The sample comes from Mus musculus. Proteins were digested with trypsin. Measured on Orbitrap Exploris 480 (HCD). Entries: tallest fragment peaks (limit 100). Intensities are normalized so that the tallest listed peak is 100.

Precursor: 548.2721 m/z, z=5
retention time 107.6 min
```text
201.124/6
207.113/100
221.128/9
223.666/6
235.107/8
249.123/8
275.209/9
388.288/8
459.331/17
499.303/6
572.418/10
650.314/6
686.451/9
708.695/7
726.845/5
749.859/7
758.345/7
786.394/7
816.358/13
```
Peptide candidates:
* SFFTDDDKQDHLTWEWNLAIKK [0.90]
Mods: none
Calculated monoisotopic mass: 2736.3184 Da
Error: +2.1 ppm
Cleavages seen: 6 of 21
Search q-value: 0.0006
Protein: Rho GDP-dissociation inhibitor 2 (Arhgdib, Q61599)
Protein positions: 175-196
Precursor neutral mass: 2736.324 Da
Peak annotations: 207.113 a2, 221.128 internal FT-CO, 235.107 b2, 249.123 internal FT, 275.209 y2, 388.288 y3, 459.331 y4, 572.418 y5, 686.451 y6